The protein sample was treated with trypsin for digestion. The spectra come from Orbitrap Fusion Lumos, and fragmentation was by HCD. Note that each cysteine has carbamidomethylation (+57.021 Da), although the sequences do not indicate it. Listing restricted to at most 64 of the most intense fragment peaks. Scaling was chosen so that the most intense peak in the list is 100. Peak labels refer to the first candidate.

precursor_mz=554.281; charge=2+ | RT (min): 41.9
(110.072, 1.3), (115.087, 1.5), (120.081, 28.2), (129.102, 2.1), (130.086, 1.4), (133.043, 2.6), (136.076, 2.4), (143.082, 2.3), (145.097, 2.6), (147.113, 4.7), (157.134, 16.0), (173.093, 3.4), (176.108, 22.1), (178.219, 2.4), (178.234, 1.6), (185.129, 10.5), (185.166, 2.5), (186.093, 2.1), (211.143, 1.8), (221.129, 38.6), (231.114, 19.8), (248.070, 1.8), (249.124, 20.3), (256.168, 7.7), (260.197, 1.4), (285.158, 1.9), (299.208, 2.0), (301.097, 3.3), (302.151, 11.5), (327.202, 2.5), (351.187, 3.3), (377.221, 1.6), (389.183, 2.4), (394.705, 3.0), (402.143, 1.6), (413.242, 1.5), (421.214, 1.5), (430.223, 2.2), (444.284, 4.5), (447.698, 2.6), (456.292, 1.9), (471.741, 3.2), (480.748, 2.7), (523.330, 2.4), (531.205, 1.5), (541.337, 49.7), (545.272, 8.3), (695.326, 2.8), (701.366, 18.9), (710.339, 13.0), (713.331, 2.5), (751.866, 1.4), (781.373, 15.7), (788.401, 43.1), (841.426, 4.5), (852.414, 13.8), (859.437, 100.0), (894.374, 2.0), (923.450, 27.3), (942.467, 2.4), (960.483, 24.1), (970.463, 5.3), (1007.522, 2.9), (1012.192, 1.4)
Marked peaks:
120.081  F immonium
129.102  y1-H2O
130.086  y1-NH3
133.043  C(cam) immonium
145.097  int TA-CO
147.113  y1
173.093  int TA
221.129  a2
231.114  b2-H2O
248.070  int SC
249.124  b2
260.197  y2
302.151  b3-H2O
351.187  y6++
389.183  b4-H2O
394.705  y7++
421.214  y8-H2O++
430.223  y8++
444.284  y4
471.741  y9-H2O++
480.748  y9++
523.330  y5-H2O
541.337  y5
545.272  precursor-H2O++
701.366  y6
788.401  y7
841.426  y8-H2O
859.437  y8
942.467  y9-H2O
960.483  y9
Leading candidate: FTASCPPSIK
Assignment confidence: very high
Chemical formula: C49H78N12O15S; Matched intensity: 69%; Bonds covered: 8 of 9; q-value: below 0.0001; Observed mass: 1106.547 Da; Residues whose order the peaks leave open: P7-S8
Apparently also in the isolation window: ALAAAGYDVEK, 2+, precursor 554.29. Ions: b2 185.129, b3 256.168, b4 327.202, y6 710.339, y7 781.373, y8 852.414, y9 923.450